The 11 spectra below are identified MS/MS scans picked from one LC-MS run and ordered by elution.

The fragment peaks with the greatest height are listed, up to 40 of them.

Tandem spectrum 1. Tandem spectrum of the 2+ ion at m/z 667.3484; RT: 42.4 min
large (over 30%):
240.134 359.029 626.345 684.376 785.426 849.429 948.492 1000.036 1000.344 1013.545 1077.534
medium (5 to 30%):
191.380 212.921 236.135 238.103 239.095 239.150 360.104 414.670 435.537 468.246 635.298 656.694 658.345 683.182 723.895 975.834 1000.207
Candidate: QKEVTLANQM[Oxidation]R [fairly high]
Fragment ions:
y5	635.298
y7 +TL	849.429
y8 +V	948.492
y9 +E	1077.534
y6-CH4SO	684.376
y7-CH4SO	785.426
b2-H2O	239.150
b2-NH3	240.134
b4-NH3	468.246
p-H2O(2+)	658.345

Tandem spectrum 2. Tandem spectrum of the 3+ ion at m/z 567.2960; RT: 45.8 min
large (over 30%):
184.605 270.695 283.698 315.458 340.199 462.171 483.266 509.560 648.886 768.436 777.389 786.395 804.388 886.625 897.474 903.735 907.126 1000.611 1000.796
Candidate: TRPQLTAEEARENGK [fairly high]
Fragment ions:
b4	483.266
b7 +LTA	768.436
b8 +E	897.474
b14(2+)	777.389
b6-H2O(2+)	340.199

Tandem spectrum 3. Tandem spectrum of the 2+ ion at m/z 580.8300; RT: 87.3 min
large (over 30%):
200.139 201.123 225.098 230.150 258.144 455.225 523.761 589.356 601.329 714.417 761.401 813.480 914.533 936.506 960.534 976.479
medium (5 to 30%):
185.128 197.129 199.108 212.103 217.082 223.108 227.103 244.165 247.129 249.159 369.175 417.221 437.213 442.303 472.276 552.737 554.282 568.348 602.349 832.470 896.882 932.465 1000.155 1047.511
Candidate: TVGAGSVTKIVE [fairly high]
Fragment ions:
y2 +VE	247.129
y5 +TKI	589.356
y8 +GSV	832.470
y10 +GA	960.534
b2 +TV	201.123
b3 +G	258.144
b10	914.533
b6-H2O	455.225
a3	230.150
int(VTKI)	442.303

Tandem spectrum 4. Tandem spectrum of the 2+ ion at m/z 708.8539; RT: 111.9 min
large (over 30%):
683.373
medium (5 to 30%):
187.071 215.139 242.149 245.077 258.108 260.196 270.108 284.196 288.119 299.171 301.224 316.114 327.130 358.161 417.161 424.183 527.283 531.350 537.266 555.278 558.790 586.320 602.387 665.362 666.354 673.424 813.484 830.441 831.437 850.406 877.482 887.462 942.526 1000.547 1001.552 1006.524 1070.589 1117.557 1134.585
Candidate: TADELGFPPNDLK [high]
Fragment ions:
y2 +LK	260.196
y5 +PND	586.320
y6 +P	683.373
y7 +F	830.441
y8 +G	887.462
y9 +L	1000.547
b3 +TAD	288.119
b4 +E	417.161
y6-H2O	665.362
b3-H2O	270.108
int(AD)	187.071
int(DE)	245.077
int(ADE)	316.114
int(PND)	327.130
int(DEL)	358.161
int(PPND)	424.183
int(PPNDL)	537.266
y7 isotope	831.437
y9 isotope	1001.552
Apparently also in the isolation window: LGLQEGM[Oxidation]AASAIIK, charge 2, m/z 709.39; its peaks: b3 284.196, y5 531.350, y6 602.387, y7 673.424, y9 877.482, y10 1006.524, y11 1134.585

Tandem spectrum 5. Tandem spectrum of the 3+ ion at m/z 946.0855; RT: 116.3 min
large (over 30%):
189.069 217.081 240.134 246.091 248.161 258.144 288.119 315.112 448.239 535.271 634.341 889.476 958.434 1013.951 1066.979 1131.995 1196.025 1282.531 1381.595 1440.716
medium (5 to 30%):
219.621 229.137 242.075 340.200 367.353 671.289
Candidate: GMGSLGAMSEPEGSSDRYFQDVSAETK [fairly high]
Fragment ions:
y2 +TK	248.161
y4 +AE	448.239
y5 +S	535.271
y6 +V	634.341
y17(2+)	958.434
y20(2+) +MSE	1131.995
y22(2+) +GA	1196.025
b2 +GM	189.069
b3 +G	246.091
y18-H2O(2+)	1013.951
y26-NH3(2+)	1381.595
b4-H2O	315.112
int(SE)	217.081
int(GSL-H2O)	240.134
int(GSL)	258.144
int(SAE)	288.119

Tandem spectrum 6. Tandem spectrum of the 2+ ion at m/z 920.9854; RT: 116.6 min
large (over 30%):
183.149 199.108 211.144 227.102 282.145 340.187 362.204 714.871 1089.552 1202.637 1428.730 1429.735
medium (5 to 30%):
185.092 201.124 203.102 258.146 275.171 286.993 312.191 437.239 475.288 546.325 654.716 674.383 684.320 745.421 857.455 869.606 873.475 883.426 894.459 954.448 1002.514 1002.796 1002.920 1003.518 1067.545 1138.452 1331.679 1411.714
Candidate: TTPLPELSEQAQALSQK [high]
Fragment ions:
y2 +QK	275.171
y3 +S	362.204
y4 +L	475.288
y5 +A	546.325
y6 +Q	674.383
y7 +A	745.421
y8 +Q	873.475
y8(2+)	437.239
y9 +E	1002.514
y10 +S	1089.552
y11 +L	1202.637
y12 +E	1331.679
y13 +P	1428.730
y13(2+)	714.871
b2 +TT	203.102
y2-NH3	258.146
y13-NH3	1411.714
b2-H2O	185.092
b3-H2O	282.145
int(PL-CO)	183.149
int(TP)	199.108
int(LS)	201.124
int(PL)	211.144
int(PE)	227.102
int(TPL)	312.191
int(LPE)	340.187
int(PELSEQ)	684.320
y9 isotope	1003.518
y13 isotope	1429.735

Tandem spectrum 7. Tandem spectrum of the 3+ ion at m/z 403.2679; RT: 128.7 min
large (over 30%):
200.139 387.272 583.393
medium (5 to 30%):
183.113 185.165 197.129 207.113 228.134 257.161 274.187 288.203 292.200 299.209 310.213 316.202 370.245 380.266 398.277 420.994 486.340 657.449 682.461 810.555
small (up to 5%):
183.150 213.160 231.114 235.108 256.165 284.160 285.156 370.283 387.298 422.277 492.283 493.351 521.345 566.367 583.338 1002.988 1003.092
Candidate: NIGLKVPVIVR [high]
Fragment ions:
y2 +VR	274.187
y3 +I	387.272
y4 +V	486.340
y5 +P	583.393
y5(2+)	292.200
y6 +V	682.461
y7 +K	810.555
b2 +NI	228.134
b3 +G	285.156
y3-NH3	370.245
y5-NH3	566.367
a2	200.139
a3	257.161
int(VI-CO)	185.165
int(VP)	197.129
int(VI)	213.160
int(GLK)	299.209
int(PVI)	310.213
int(GLKV)	398.277

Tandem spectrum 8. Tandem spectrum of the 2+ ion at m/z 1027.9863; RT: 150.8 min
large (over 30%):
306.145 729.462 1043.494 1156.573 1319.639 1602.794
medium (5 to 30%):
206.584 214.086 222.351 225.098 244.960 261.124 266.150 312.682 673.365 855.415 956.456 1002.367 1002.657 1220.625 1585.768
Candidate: SAFM[Oxidation]PSVYLSTGFGNSAFR [fairly high]
Fragment ions:
y8	855.415
y9 +T	956.456
y10 +S	1043.494
y11 +L	1156.573
y12 +Y	1319.639
y15 +PSV	1602.794
b3 +SAF	306.145
y15-NH3	1585.768

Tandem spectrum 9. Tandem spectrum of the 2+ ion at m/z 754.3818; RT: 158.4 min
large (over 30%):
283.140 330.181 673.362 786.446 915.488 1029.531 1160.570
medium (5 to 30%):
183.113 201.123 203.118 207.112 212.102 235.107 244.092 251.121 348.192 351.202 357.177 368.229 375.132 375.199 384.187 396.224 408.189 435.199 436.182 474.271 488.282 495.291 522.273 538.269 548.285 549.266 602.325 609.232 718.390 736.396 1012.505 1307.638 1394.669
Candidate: ISFMNEIANIAER [high]
Fragment ions:
y3 +AER	375.199
y4 +I	488.282
y5 +N	602.325
y6 +A	673.362
y7 +I	786.446
y8 +E	915.488
y9 +N	1029.531
y10 +M	1160.570
y11 +F	1307.638
y12 +S	1394.669
b2 +IS	201.123
b3 +F	348.192
y9-NH3	1012.505
b2-H2O	183.113
b3-H2O	330.181
int(SF-CO)	207.112
int(SF)	235.107
int(NE)	244.092
int(NEI)	357.177
int(MNE)	375.132

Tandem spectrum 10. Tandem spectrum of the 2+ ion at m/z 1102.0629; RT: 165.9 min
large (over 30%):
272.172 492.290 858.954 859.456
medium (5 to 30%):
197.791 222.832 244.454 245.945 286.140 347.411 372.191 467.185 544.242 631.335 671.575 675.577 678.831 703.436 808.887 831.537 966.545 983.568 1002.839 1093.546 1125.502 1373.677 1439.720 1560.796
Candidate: [Gln->pyro-Glu]-QFLDGVGIEYDINQISRPR [fairly high]
Fragment ions:
y2 +PR	272.172
y8	983.568
y10(2+) +YD	631.335
y13 +GIE	1560.796
y15(2+) +GV	858.954
b3 +[Gln->pyro-Glu]-QFL	372.191
b5 +DG	544.242
y8-NH3	966.545
y11-NH3	1373.677
p-NH3(2+)	1093.546
int(LDG)	286.140
y15(2+) isotope	859.456

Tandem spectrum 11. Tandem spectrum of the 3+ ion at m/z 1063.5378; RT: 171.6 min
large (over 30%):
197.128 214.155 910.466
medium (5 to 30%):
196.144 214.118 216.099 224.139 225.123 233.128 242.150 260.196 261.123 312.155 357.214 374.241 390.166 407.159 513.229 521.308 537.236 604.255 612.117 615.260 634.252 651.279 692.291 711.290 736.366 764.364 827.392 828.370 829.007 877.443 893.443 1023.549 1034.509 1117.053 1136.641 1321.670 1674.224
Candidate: QLSSDTNVLSSLSADQYDKLIPYEFNIK [fairly high]
Fragment ions:
y2 +IK	260.196
y3 +N	374.241
y4 +F	521.308
y7 +PYE	910.466
y8 +I	1023.549
y9 +L	1136.641
b2 +QL	242.150
y3-NH3	357.214
b2-H2O	224.139
b2-NH3	225.123
b3-NH3	312.155
b5-H2O	513.229
b6-NH3	615.260
b8-H2O	827.392
b8-NH3	828.370
a2	214.155
int(NV)	214.118
int(TN)	216.099
int(PY-CO)	233.128
int(PY)	261.123
int(PYE)	390.166
int(DQY)	407.159
int(PYEF)	537.236
int(PYEFN)	651.279
int(PYEFNI)	764.364

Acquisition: Organism(s): Chlorobaculum tepidum TLS. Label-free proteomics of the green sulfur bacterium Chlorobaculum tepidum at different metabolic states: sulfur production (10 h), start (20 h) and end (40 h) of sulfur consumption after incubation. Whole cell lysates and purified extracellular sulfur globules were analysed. The proteins underwent trypsin digestion. Fragmentation type: HCD.